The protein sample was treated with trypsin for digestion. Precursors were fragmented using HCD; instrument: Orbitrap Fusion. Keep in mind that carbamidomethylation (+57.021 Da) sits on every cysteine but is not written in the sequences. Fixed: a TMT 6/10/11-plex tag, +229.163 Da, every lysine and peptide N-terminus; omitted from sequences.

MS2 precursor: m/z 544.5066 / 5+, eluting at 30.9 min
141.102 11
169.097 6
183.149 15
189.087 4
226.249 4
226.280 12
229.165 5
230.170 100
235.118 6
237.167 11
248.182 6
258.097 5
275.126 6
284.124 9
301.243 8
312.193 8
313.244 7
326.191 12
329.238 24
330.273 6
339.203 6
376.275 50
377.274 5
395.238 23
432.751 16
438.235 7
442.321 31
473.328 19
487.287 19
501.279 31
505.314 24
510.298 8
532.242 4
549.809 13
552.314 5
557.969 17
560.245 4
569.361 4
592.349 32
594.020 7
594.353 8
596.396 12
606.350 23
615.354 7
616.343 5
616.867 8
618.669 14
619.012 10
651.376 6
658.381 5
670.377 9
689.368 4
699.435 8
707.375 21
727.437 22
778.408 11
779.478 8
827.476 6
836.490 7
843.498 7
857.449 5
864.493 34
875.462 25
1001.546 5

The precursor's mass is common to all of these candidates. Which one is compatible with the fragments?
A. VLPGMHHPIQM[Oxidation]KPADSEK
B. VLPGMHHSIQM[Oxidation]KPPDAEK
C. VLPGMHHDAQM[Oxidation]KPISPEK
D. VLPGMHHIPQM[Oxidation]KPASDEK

A fits best. Number of matched b and y ions: 21 for A, 11 for B, 11 for C and 19 for D.

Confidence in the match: 0.99
Assigned peaks:
mz,ion
141.102,int(PA-CO)
169.097,int(PA)
230.170,tag ion
235.118,int(HP)
275.126,int(HH)
284.124,int(PAD)
301.243,a(1)
329.238,b(1)
339.203,int(PIQ)
376.275,y(1)
432.751,b(6)++
438.235,y(6)++
442.321,b(2)
501.279,b(7)++
505.314,y(2)
549.809,b(8)++
592.349,y(3)
596.396,b(4)
606.350,b(9)++
615.354,b(12)+++
616.867,y(7)++
619.012,y(12)+++
670.377,b(10)++
689.368,y(4)-H2O
707.375,y(4)
727.437,b(5)
778.408,y(5)
843.498,int(PIQM[Oxidation]K)
857.449,y(6)-H2O
864.493,b(6)
875.462,y(6)
1001.546,b(7)